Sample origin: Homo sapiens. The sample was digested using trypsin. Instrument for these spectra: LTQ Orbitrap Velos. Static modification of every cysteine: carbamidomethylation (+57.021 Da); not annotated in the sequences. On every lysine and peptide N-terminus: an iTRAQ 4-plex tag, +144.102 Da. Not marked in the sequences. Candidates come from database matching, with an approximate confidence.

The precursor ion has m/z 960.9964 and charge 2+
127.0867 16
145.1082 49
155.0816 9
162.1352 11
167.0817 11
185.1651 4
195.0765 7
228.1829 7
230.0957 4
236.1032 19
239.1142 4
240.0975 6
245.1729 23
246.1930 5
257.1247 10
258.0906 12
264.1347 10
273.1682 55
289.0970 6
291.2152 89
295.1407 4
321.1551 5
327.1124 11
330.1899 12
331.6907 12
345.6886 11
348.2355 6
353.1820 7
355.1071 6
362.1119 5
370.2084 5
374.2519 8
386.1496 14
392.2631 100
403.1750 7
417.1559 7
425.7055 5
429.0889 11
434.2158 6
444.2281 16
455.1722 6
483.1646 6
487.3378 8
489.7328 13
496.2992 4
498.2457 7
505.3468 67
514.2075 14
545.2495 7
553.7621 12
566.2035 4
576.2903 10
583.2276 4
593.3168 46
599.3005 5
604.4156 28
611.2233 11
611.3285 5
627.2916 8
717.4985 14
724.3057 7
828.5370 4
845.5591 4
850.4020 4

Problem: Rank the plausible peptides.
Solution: QGPPS(ph)PCQQLVLTK
P(correct): 0.99
Competing matches: none

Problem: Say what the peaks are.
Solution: 127.0867 -> internal GP-28, 145.1082 -> whole tag, 155.0816 -> internal GP, 230.0957 -> internal PC-28, 245.1729 -> a(1), 257.1247 -> internal QQ, 258.0906 -> internal PC, 273.1682 -> b(1), 289.0970 -> internal CQ, 291.2152 -> y(1), 330.1899 -> b(2), 362.1119 -> internal PPS(ph), 370.2084 -> internal QQL, 374.2519 -> y(2)-18, 386.1496 -> internal PCQ, 392.2631 -> y(2), 417.1559 -> internal CQQ, 487.3378 -> y(3)-18, 505.3468 -> y(3), 514.2075 -> internal PCQQ, 593.3168 -> b(5)-98, 604.4156 -> y(4), 627.2916 -> internal PCQQL, 717.4985 -> y(5), 828.5370 -> y(6)-17, 845.5591 -> y(6), 850.4020 -> b(7)-98

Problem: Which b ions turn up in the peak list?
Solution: b1 and b2.

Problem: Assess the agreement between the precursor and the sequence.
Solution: The calculated value is m/z 960.9965, and the resulting error is -0.1 ppm.

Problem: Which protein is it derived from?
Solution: Rho GTPase-activating protein 39 (ARHGAP39, Q9C0H5), residues 362 to 375.